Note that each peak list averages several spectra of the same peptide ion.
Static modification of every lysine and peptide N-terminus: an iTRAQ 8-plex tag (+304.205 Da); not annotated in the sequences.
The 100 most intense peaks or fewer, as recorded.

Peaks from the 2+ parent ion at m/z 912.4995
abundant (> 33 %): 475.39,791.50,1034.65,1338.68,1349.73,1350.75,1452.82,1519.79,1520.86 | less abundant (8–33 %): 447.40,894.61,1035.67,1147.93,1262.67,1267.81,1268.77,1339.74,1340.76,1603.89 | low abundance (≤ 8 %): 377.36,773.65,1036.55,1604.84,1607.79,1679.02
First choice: AVSVEENPHAIPTR - 90%
Formula: C72[13C]7H130N23[15N]O25; Bond coverage: 6 of 13; Protein: Thiocyanate methyltransferase 1 (HOL1, Q0WP12); Location: 201-214; Species: Arabidopsis thaliana; Residues whose order the peaks leave open: A1-V2, V4-E5, E6-N7, P8-H9, I11-R14
Ions assigned: y12 (1349.73) | y7 (791.50) | y12 isotope (1350.75) | y9 (1034.65) | b10 (1338.68) | b2 (475.39) | y11 (1262.67) | b10 isotope (1339.74) | y9 isotope (1035.67) | b9 (1267.81) | a2 (447.40) | b9 isotope (1268.77)

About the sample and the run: The sample was obtained from Arabidopsis thaliana. The fragmentation method was CID. MS2 resolution: low (0.5 m/z tolerance).